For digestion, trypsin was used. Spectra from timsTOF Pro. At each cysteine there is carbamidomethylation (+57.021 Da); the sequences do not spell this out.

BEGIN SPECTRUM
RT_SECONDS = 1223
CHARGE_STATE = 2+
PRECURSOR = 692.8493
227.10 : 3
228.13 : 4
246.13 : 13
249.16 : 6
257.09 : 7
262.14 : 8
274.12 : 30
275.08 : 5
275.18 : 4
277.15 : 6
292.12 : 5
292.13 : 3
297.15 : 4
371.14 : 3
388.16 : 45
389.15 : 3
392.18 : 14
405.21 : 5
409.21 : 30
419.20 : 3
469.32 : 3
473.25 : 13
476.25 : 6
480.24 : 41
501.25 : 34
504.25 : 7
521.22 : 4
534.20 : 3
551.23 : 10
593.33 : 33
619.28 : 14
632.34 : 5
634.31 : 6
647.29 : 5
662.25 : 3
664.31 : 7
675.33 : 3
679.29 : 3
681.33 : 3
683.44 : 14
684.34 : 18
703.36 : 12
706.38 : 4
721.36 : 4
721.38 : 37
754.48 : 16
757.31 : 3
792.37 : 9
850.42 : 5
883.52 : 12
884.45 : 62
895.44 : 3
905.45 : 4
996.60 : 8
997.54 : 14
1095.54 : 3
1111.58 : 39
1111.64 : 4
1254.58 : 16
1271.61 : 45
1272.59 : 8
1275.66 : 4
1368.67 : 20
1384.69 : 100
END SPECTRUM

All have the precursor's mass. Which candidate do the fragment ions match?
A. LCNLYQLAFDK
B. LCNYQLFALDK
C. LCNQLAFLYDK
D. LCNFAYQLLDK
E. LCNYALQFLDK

Answer: A, LCNLYQLAFDK. Matched fragment ions of the b and y series: 15 for A, 10 for B, 6 for C, 6 for D and 7 for E.

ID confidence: high
Interpreted peaks: p = 1384.69 | y7 = 884.45 | b3 = 388.16 | y10 = 1271.61 | y4 = 480.24 | y9 = 1111.58 | y6 = 721.38 | b4 = 501.25 | y5 = 593.33 | y3 = 409.21 | b2 = 274.12 | p-NH3++ = 684.34 | y10-NH3 = 1254.58 | y3-NH3 = 392.18 | y8 = 997.54 | a4 = 473.25 | a2 = 246.13 | internal-CNLY = 551.23 | b6 = 792.37 | y2 = 262.14 | b5 = 664.31 | internal-LY-CO = 249.16 | internal-YQLA = 476.25 | internal-LY = 277.15 | internal-LYQ = 405.21 | b5-NH3 = 647.29 | internal-CN = 275.08 | b7 = 905.45 | b3-NH3 = 371.14